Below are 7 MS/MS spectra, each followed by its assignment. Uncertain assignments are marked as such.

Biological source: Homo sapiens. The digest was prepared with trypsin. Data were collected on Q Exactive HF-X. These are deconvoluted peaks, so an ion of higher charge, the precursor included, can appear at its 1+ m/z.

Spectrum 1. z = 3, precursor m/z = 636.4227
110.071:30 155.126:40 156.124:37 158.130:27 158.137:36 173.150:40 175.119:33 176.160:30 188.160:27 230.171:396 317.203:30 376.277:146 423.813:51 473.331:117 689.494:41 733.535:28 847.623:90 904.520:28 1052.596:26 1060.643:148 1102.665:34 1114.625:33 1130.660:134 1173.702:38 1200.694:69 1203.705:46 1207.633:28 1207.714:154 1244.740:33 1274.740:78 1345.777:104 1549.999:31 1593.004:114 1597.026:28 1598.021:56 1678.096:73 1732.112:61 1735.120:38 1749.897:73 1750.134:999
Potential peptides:
1. (tmt)-SASIK(tmt)DIK(tmt)K(tmt) selected as M+1 (fair, 75%)
Peaks accounted for:
mz,ion
230.171,whole tag
317.203,b1
376.277,y1
423.813,y3^2+
733.535,y2
1060.643,b6

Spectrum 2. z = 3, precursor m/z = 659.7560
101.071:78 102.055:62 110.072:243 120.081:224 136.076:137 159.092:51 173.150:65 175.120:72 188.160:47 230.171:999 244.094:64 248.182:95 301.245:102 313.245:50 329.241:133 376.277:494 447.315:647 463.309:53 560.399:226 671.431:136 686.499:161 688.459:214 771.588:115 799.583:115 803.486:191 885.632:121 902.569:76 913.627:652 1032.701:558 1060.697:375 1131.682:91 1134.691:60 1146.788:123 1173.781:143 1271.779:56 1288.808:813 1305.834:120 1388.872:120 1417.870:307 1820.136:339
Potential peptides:
1. (tmt)-VK(tmt)LNFLDQIAK(tmt) selected as M+1 (firm, 99%)
Peaks accounted for:
mz,ion
101.071,imm. Q
120.081,imm. F
230.171,whole tag
244.094,int. DQ
301.245,a1
329.241,b1
376.277,y1
447.315,y2
560.399,y3
671.431,y4-NH3
686.499,b2
688.459,y4
771.588,a3
799.583,b3
803.486,y5
885.632,a4
913.627,b4
1032.701,a5
1060.697,b5
1173.781,b6
1271.779,b7-NH3
1288.808,b7

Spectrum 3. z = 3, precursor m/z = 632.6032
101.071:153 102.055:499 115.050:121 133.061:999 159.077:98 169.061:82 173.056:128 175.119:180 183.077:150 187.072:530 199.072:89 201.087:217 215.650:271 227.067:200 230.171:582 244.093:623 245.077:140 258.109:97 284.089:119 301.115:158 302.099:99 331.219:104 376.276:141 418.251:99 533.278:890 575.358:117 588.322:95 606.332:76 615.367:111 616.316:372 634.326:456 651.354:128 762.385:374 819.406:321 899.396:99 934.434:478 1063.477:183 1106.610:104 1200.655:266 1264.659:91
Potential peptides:
1. (tmt)-TSDTQGDEAEAGEGGEN (firm, 99%)
Peaks accounted for:
mz,ion
101.071,imm. Q
102.055,imm. E
115.050,y1-H2O
133.061,y1
159.077,int. GE-CO
169.061,int. GE-H2O
173.056,int. GD
183.077,int. EA-H2O
187.072,int. GE
201.087,int. EA
230.171,whole tag
244.093,y2-H2O
245.077,y2-NH3
258.109,int. EAG
301.115,y3-H2O
302.099,y3-NH3
331.219,b1
418.251,b2
533.278,b3
606.332,a4
616.316,b4-H2O
634.326,b4
762.385,b5
819.406,b6
934.434,b7
1063.477,b8

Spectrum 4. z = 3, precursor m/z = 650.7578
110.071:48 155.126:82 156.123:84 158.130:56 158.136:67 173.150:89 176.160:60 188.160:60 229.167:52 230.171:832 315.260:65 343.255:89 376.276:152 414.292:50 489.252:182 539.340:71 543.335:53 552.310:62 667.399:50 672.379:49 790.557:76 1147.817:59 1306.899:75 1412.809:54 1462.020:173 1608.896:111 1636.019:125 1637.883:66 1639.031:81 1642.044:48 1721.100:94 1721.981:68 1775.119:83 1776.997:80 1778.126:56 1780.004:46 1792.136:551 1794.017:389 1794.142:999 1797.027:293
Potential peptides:
1. (tmt)-GSDSLIK(tmt)GK(tmt)K(tmt) selected as M+1 (fair, 80%)
Peaks accounted for:
mz,ion
230.171,whole tag
376.276,y1
489.252,b3
790.557,y3
1147.817,y4

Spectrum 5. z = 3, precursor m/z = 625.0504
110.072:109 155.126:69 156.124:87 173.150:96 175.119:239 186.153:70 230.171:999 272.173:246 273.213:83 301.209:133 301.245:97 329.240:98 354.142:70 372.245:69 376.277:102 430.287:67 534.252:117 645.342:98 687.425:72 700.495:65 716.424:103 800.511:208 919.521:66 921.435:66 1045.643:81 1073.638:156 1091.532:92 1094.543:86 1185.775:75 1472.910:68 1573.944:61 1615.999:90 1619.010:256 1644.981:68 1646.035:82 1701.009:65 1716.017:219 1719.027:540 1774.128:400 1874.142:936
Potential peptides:
1. (tmt)-AASGEAK(tmt)PK(succ)VK(tmt) (speculative, 35%)
Peaks accounted for:
mz,ion
230.171,whole tag
273.213,a1
301.209,b1
372.245,b2
376.277,y1
645.342,b5
800.511,y4
1045.643,a7
1073.638,b7

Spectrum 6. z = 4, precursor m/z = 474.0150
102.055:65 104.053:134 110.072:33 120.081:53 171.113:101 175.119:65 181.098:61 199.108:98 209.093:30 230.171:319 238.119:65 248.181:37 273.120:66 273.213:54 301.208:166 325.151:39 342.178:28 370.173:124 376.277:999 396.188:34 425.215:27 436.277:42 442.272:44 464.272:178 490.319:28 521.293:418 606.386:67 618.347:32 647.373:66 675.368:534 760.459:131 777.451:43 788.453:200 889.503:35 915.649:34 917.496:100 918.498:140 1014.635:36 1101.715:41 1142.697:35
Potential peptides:
1. (tmt)-AYGPGIEPTGNMVK(tmt) selected as M+1 (firm, 99%)
Peaks accounted for:
mz,ion
102.055,imm. E
104.053,imm. M
171.113,int. GI
181.098,int. PT-H2O
199.108,int. PT
230.171,whole tag
273.120,int. TGN
273.213,a1
301.208,b1
370.173,int. PTGN
376.277,y1
436.277,a2
464.272,b2
521.293,b3
606.386,y3
618.347,b4
647.373,a5
675.368,b5
760.459,a6
777.451,y5
788.453,b6
889.503,a7
917.496,b7
918.498,b7 M+1

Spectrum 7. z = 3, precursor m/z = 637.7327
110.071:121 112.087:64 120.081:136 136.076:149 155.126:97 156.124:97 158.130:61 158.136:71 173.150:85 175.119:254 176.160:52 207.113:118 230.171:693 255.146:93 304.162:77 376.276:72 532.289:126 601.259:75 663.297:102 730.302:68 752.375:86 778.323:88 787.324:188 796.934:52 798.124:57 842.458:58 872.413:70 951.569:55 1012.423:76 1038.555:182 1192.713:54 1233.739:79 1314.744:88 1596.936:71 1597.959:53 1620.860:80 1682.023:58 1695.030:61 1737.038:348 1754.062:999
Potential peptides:
1. (tmt)-SNK(tmt)YLTVNK(tmt)R selected as M+1 (tentative, 60%)
Peaks accounted for:
mz,ion
112.087,imm. R-NH3
136.076,imm. Y
175.119,y1
230.171,whole tag
951.569,b4